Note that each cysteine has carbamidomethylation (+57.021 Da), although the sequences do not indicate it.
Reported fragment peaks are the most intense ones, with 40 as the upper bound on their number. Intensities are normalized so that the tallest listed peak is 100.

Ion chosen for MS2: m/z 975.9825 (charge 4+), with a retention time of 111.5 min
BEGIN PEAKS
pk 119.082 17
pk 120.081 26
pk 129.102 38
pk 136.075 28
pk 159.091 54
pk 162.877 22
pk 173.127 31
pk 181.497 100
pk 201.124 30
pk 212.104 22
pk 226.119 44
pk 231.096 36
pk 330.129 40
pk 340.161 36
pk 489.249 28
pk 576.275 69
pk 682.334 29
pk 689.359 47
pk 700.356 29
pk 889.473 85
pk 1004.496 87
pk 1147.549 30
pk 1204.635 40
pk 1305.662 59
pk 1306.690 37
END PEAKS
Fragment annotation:
489.25,y4
576.28,y5
689.36,y6
889.47,y8
1004.50,y9
1204.64,y11
1305.66,y12
330.13,b3
700.36,b6
682.33,b6-H2O
231.10,a2
173.13,TV-CO internal
201.12,TV internal
226.12,PQ internal
340.16,PQN internal
159.09,W immonium
Proposed peptide: EEALKEPAAMVEAVMATVWPQNAETTVDSLLSQGER
Estimated probability: 90%
Other contenders: none
PTMs: none; Theoretical neutral mass: 3899.8921 Da; Precursor error: +2.2 ppm; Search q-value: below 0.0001; Source protein: Rhoptry protein ROP5 (ROP5, A0A125YQ30); Protein positions: 197-232

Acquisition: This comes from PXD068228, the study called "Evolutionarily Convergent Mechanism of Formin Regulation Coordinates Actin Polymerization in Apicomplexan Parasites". Species: Toxoplasma gondii ME49. Conditions of this sample: strain: ME49; extract: in-gel tryptic digest. Proteins were cut into peptides with trypsin. Source instrument: Orbitrap Eclipse.